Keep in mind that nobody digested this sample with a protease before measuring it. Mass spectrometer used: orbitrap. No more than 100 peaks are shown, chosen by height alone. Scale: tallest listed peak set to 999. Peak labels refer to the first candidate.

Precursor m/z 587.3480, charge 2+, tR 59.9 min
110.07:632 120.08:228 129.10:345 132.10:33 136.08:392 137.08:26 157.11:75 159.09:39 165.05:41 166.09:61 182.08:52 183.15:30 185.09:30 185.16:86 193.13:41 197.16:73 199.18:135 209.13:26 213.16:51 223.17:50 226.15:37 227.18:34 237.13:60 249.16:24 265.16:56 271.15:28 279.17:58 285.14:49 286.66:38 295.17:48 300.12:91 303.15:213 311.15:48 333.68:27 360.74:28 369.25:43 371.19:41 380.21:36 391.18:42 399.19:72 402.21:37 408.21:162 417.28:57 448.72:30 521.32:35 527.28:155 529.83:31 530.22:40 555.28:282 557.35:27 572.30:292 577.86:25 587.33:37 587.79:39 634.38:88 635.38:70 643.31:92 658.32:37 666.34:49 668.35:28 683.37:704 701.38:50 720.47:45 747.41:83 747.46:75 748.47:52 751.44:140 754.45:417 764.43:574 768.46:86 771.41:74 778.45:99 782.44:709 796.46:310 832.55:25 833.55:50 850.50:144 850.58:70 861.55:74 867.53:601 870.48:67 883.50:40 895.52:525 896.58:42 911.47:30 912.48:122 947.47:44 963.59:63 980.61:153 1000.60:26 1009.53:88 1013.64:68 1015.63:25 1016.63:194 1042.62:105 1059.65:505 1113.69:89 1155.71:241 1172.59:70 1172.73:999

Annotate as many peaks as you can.
b6 (782.44), b5 (683.37), imm H (110.07), a7 (867.53), b6-H2O (764.43), b7 (895.52), a6 (754.45), b4 (555.28), imm F (120.08), b3 (408.21), y1 (166.09), y2 (279.17), b5-NH3 (666.34), b3-NH3 (391.18), a3 (380.21), b2 (271.15), b5-NH3²⁺ (333.68)

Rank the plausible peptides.
RNHFKVLIF
Certainty: 0.99
Looks chimeric with: KPSDVMLVHF/2 at m/z 586.81, with b2 (226.15), y2 (303.15), y3 (402.21), b5 (527.28), b6 (658.32), b7 (771.41), b8 (870.48), y8 (947.47)